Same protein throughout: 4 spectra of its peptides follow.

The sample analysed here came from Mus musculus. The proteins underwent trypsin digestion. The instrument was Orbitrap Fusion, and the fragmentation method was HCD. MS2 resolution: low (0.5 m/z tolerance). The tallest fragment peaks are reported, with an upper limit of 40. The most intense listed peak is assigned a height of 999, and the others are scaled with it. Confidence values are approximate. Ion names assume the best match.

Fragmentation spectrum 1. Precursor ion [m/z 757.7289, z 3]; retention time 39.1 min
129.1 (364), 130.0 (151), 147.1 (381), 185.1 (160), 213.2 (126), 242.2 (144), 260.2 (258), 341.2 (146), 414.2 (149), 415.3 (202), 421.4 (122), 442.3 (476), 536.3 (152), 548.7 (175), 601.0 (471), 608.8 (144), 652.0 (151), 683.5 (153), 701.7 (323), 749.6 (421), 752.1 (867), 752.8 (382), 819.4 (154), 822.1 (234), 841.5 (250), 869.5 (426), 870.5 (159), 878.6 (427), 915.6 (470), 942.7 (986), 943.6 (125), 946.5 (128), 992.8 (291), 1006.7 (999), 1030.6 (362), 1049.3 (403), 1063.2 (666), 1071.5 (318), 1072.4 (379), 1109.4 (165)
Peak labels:
147.1 y1
260.2 y2
701.7 y12++
915.6 y16++
442.3 b4
869.5 b8
1071.5 b10
822.1 b15++
878.6 b16++
942.7 b17++
1006.7 b18++
1063.2 b19++
414.2 a4
841.5 a8
129.1 a1 or y1-H2O
242.2 a2 or y2-H2O
536.3 b10++ or y9++
601.0 y10++ or b11++
683.5 b6 or y6-NH3
870.5 b8 iso1
Best hit: RLGDLQADSDESQRALQQLK
Estimated probability: 99%

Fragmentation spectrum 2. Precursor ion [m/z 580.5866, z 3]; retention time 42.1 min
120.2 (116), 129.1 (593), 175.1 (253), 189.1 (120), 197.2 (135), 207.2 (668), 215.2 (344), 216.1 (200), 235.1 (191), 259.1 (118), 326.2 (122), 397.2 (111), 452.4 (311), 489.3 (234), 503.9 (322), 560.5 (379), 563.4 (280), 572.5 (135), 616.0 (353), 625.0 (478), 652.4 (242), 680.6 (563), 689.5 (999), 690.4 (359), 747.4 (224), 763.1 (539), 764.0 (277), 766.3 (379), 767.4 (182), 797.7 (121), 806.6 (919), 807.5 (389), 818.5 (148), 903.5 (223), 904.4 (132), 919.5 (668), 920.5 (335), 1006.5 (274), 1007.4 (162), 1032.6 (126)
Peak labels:
175.1 y1
489.3 y4
652.4 y5
766.3 y6
903.5 y7
452.4 y7++
1006.5 y8
503.9 y8++
560.5 y9++
625.0 y10++
689.5 y11++
763.1 y12++
806.6 y13++
129.1 b2
120.2 immonium F
767.4 y6 iso1
904.4 y7 iso1
1007.4 y8 iso1
Best hit: GASFEELCHNYAQDR
Estimated probability: 99%

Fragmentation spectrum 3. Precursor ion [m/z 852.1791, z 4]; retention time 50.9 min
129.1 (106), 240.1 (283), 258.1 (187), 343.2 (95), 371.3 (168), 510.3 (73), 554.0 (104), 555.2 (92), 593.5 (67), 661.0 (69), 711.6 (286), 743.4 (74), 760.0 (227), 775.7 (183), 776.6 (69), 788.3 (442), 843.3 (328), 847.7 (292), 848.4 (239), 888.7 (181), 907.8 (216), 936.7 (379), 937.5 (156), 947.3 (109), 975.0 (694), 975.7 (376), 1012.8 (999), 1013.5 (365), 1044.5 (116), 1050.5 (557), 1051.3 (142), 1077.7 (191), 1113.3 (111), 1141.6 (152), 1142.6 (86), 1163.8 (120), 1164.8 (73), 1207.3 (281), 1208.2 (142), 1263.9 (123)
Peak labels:
554.0 y10++
711.6 y13++
775.7 y14++
593.5 y16+++
947.3 y17++
661.0 y18+++
1113.3 y21++
1163.8 y22++
1207.3 y23++
1263.9 y24++
888.7 y25+++
907.8 y26+++
936.7 y27+++
975.0 y28+++
1050.5 y30+++
258.1 b3
371.3 b4
743.4 b8
240.1 b3-H2O
1141.6 b23-H2O++
343.2 a4
1012.8 y29+++ or b21-H2O++
847.7 precursor-H2O++++
Best hit: GSIILDSGHLSTASSSDDLKGEEGSFRGSVLQR
Estimated probability: 99%

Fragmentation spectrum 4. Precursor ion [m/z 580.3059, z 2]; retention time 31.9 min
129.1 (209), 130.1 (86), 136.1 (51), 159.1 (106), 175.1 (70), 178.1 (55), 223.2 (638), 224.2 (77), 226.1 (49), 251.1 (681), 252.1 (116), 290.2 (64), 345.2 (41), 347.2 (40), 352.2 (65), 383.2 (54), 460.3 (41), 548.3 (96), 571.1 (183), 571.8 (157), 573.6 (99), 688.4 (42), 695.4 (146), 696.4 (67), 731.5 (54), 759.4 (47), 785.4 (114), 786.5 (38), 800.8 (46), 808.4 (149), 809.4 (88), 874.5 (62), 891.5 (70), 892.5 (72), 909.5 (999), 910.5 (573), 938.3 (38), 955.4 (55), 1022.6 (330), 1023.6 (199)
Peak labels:
175.1 y1
548.3 y5
695.4 y6
808.4 y7
909.5 y8
1022.6 y9
251.1 b2
352.2 b3
891.5 y8-H2O
892.5 y8-NH3
223.2 a2
571.1 precursor-H2O++
696.4 y6 iso1
809.4 y7 iso1
910.5 y8 iso1
1023.6 y9 iso1
Best hit: HLTLFQAACR
Estimated probability: 99%

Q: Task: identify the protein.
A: Unconventional myosin-XVIIIa (Myo18a, Q9JMH9).